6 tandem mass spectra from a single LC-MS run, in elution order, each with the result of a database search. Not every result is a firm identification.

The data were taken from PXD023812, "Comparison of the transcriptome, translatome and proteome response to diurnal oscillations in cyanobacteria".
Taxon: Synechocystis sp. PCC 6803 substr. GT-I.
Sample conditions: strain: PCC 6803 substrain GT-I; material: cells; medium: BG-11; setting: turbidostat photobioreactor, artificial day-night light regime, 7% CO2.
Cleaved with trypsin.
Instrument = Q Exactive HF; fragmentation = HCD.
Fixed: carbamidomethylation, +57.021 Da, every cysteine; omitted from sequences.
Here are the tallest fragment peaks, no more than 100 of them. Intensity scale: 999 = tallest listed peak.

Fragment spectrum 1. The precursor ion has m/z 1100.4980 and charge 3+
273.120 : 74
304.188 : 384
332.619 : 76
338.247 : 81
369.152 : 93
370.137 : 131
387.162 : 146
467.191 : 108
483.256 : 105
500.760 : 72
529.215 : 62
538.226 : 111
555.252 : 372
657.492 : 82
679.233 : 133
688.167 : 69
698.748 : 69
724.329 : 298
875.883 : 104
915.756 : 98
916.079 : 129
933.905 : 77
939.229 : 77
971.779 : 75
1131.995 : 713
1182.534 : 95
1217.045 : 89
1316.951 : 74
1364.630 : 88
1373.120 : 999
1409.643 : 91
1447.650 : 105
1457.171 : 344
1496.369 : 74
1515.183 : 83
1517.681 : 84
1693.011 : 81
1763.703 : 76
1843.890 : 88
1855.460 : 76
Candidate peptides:
1. SGGANPAPGSAAVPVSNN(deam)TSN(deam)SSPSSSGNRSPNDR, probability 0.40
2. SGGANPAPGSAAVPVSN(deam)NTSN(deam)SSPSSSGNRSPNDR, probability 0.15
The doubt is over which residue is modified.
Matched peaks under the best match: 1447.650 (y14); 724.329 (y14²⁺); 875.883 (y17²⁺); 1131.995 (y22²⁺); 1217.045 (y24²⁺); 1373.120 (y28²⁺); 1457.171 (y30²⁺); 273.120 (b4); 387.162 (b5); 555.252 (b7); 369.152 (b5-H2O); 370.137 (b5-NH3); 467.191 (b6-NH3); 538.226 (b7-NH3); 483.256 (internal PGSAAV)

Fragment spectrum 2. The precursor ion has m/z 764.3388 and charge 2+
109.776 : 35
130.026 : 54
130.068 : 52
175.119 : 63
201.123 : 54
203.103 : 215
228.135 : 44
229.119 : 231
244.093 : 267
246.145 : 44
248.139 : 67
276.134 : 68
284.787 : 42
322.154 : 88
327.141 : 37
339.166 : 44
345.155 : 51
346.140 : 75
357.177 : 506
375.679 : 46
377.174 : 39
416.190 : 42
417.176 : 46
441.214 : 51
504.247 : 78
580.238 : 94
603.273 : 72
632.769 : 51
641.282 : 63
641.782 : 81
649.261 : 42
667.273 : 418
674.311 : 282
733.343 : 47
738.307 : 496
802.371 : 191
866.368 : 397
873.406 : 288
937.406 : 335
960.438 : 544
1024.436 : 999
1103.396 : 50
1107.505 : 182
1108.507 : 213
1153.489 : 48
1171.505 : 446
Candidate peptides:
1. LN(deam)QFSAQASEEM(ox)R, probability 0.98
Theoretical neutral mass: 1526.6671 Da
Bond coverage: 10 of 12
Matched peaks: 175.119 (y1); 322.154 (y2); 580.238 (y4); 667.273 (y5); 738.307 (y6); 866.368 (y7); 937.406 (y8); 1024.436 (y9); 1171.505 (y10); 229.119 (b2); 357.177 (b3); 504.247 (b4); 603.273 (y5-CH4SO); 649.261 (y5-H2O); 674.311 (y6-CH4SO); 802.371 (y7-CH4SO); 873.406 (y8-CH4SO); 960.438 (y9-CH4SO); 1107.505 (y10-CH4SO); 1153.489 (y10-H2O); 641.282 (y11-H2O²⁺); 339.166 (b3-H2O); 201.123 (a2); 244.093 (internal N(deam)Q); 248.139 (internal QF-CO); 276.134 (internal QF); 641.782 (y11-H2O²⁺ M+1); 1108.507 (y10-CH4SO M+1)

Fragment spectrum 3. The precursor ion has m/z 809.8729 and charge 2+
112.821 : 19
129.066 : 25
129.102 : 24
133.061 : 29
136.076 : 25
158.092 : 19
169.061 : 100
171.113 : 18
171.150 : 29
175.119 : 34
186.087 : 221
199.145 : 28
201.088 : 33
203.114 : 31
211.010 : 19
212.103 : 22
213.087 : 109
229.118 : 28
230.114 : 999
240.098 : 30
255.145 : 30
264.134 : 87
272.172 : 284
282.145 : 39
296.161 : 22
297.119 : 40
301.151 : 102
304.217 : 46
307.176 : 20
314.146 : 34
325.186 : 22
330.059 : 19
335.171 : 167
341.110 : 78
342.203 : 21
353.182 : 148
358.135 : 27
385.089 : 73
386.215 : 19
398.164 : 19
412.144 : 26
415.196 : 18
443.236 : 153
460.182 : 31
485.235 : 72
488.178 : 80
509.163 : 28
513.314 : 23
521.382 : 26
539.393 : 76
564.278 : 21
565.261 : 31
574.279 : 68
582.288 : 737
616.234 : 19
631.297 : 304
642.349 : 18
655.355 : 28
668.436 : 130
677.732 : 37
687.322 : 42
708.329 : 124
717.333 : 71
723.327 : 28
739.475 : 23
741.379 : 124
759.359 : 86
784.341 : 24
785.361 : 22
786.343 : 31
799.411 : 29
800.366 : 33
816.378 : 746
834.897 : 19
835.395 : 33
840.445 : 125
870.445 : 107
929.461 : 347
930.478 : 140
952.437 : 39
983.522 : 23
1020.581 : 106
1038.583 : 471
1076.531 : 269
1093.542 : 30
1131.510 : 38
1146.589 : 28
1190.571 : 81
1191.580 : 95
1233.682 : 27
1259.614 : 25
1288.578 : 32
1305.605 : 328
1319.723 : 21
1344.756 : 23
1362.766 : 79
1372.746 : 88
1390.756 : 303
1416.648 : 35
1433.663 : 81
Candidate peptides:
1. GQQN(deam)NFLGQGMGNPR, probability 0.98
Theoretical neutral mass: 1617.7318 Da
Bond coverage: 13 of 14
Matched peaks: 175.119 (y1); 272.172 (y2); 386.215 (y3); 443.236 (y4); 574.279 (y5); 631.297 (y6); 759.359 (y7); 816.378 (y8); 929.461 (y9); 1076.531 (y10); 1190.571 (y11); 1305.605 (y12); 1433.663 (y13); 717.333 (y13²⁺); 186.087 (b2); 314.146 (b3); 255.145 (y2-NH3); 1288.578 (y12-NH3); 1416.648 (y13-NH3); 169.061 (b2-NH3); 297.119 (b3-NH3); 412.144 (b4-NH3); 785.361 (b7-H2O); 786.343 (b7-NH3); 158.092 (a2); 358.135 (internal QN(deam)N); 1191.580 (y11 M+1)

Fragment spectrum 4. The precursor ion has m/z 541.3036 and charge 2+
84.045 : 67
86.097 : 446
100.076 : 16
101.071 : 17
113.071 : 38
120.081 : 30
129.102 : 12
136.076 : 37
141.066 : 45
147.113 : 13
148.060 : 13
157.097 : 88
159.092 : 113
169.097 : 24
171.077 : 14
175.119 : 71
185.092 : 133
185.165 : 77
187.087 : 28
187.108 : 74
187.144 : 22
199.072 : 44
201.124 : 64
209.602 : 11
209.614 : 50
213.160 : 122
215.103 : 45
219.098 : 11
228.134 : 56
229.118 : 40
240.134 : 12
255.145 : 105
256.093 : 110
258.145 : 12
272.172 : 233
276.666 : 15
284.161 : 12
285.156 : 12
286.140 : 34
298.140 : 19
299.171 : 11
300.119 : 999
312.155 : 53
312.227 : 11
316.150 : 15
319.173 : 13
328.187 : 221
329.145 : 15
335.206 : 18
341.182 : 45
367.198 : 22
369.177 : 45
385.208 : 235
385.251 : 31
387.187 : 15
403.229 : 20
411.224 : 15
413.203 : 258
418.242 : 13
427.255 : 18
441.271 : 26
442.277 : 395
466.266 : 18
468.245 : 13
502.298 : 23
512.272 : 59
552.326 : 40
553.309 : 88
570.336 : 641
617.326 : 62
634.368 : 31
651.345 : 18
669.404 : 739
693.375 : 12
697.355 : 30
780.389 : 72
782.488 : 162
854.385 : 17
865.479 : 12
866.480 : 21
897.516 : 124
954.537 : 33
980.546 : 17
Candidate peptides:
1. (+26)-TGDIVQGLPR, probability 0.85
Theoretical neutral mass: 1080.5928 Da
Bond coverage: 9 of 9
Matched peaks: 175.119 (y1); 272.172 (y2); 442.277 (y4); 570.336 (y5); 669.404 (y6); 335.206 (y6²⁺); 782.488 (y7); 897.516 (y8); 954.537 (y9); 185.092 (b2); 300.119 (b3); 413.203 (b4); 512.272 (b5); 697.355 (b7); 255.145 (y2-NH3); 553.309 (y5-NH3); 100.076 (a1); 157.097 (a2); 385.208 (a4); 185.165 (internal IV-CO); 201.124 (internal DI-CO); 213.160 (internal IV); 228.134 (internal VQ); 229.118 (internal DI); 285.156 (internal VQG); 286.140 (internal GDI); 299.171 (internal QGL); 328.187 (internal DIV); 84.045 (imm(Q-NH3)); 86.097 (imm(L/I)); 101.071 (imm(Q))

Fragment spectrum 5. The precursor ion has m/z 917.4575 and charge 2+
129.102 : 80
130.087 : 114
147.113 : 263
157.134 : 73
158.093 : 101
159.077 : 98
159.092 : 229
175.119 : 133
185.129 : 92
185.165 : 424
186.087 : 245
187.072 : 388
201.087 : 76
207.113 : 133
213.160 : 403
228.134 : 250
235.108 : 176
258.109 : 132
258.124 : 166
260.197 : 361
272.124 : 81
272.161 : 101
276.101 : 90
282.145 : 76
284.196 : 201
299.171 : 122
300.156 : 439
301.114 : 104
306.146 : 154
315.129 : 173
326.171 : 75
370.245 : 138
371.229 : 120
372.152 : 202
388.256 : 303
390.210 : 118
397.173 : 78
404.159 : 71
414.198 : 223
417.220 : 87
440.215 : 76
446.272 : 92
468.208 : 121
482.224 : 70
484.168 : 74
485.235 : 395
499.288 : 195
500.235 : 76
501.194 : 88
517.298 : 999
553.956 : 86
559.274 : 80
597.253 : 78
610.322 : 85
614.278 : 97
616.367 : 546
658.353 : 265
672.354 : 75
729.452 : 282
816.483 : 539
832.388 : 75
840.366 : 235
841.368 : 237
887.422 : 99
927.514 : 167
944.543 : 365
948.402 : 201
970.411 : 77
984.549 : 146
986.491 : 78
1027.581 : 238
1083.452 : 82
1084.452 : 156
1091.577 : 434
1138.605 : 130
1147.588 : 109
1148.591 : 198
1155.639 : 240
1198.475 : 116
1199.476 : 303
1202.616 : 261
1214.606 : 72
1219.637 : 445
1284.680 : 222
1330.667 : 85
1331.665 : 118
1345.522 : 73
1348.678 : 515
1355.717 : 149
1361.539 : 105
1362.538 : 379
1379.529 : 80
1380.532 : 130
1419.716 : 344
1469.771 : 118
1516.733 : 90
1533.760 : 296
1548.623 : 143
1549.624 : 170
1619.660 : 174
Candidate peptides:
1. DAINAEQM(ox)QSLVEQLK with an M+1 precursor, probability 0.99
Theoretical neutral mass: 1831.8986 Da
Bond coverage: 14 of 15
Matched peaks: 147.113 (y1); 260.197 (y2); 388.256 (y3); 517.298 (y4); 616.367 (y5); 729.452 (y6); 816.483 (y7); 944.543 (y8); 1091.577 (y9); 1219.637 (y10); 610.322 (y10²⁺); 1348.678 (y11); 1419.716 (y12); 1533.760 (y13); 187.072 (b2); 300.156 (b3); 414.198 (b4); 485.235 (b5); 614.278 (b6); 129.102 (y1-H2O); 130.087 (y1-NH3); 370.245 (y3-H2O); 371.229 (y3-NH3); 499.288 (y4-H2O); 927.514 (y8-NH3); 1027.581 (y9-CH4SO); 1155.639 (y10-CH4SO); 1202.616 (y10-NH3); 1284.680 (y11-CH4SO); 1330.667 (y11-H2O); 1355.717 (y12-CH4SO); 1516.733 (y13-NH3); 282.145 (b3-H2O); 397.173 (b4-NH3); 468.208 (b5-NH3); 597.253 (b6-NH3); 159.077 (a2); 272.161 (a3); 157.134 (internal AI-CO); 158.093 (internal NA-CO); 185.129 (internal AI); 185.165 (internal LV-CO); 186.087 (internal NA); 201.087 (internal AE); 213.160 (internal LV); 228.134 (internal IN); 258.109 (internal EQ); 276.101 (internal QM(ox)); 299.171 (internal AIN); 315.129 (internal NAE); 404.159 (internal QM(ox)Q); 1331.665 (y11-H2O M+1)

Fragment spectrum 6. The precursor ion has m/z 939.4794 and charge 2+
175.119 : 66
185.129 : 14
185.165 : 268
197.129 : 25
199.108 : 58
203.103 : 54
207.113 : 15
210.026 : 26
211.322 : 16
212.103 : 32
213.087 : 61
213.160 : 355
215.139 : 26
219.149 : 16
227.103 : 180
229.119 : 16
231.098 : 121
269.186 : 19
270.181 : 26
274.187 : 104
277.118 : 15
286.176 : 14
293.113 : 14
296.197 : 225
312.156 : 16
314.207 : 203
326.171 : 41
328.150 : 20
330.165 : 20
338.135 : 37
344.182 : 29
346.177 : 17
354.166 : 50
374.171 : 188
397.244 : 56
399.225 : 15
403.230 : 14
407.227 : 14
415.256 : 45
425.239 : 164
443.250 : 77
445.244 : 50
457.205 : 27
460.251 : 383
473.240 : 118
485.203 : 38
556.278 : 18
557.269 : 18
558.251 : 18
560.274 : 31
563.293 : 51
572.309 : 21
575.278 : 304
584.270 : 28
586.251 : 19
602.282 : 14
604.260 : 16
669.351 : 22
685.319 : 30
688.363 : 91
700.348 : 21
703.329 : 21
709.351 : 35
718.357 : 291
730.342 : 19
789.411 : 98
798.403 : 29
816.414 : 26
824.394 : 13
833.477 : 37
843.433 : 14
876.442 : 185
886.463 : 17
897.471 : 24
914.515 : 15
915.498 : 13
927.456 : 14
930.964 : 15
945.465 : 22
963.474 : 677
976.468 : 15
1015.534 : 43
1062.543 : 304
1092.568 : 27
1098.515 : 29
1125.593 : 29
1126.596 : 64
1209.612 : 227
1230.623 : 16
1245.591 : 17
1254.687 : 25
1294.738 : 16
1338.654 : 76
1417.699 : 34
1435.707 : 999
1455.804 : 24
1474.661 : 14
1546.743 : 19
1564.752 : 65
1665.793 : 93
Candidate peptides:
1. VLTEPEFVSSTIN(deam)GEVR, probability 0.99
Theoretical neutral mass: 1876.9418 Da
Bond coverage: 15 of 16
Matched peaks: 175.119 (y1); 274.187 (y2); 403.230 (y3); 460.251 (y4); 575.278 (y5); 688.363 (y6); 789.411 (y7); 876.442 (y8); 963.474 (y9); 1062.543 (y10); 1209.612 (y11); 1338.654 (y12); 1435.707 (y13); 718.357 (y13²⁺); 1564.752 (y14); 1665.793 (y15); 213.160 (b2); 314.207 (b3); 443.250 (b4); 669.351 (b6); 816.414 (b7); 557.269 (y5-H2O); 558.251 (y5-NH3); 945.465 (y9-H2O); 473.240 (y9-H2O²⁺); 1417.699 (y13-H2O); 709.351 (y13-H2O²⁺); 1546.743 (y14-H2O); 824.394 (y15-H2O²⁺); 296.197 (b3-H2O); 425.239 (b4-H2O); 798.403 (b7-H2O); 897.471 (b8-H2O); 185.165 (a2); 415.256 (a4); 930.964 (p-NH3²⁺); 197.129 (internal LT-H2O); 199.108 (internal EP-CO); 203.103 (internal TE-CO); 213.087 (internal TE-H2O); 215.139 (internal LT); 227.103 (internal EP); 229.119 (internal IN(deam)); 231.098 (internal TE); 277.118 (internal EF); 312.156 (internal TIN(deam)-H2O); 326.171 (internal LTE-H2O); 328.150 (internal TEP); 330.165 (internal TIN(deam)); 344.182 (internal LTE); 374.171 (internal PEF); 560.274 (internal PEFVS)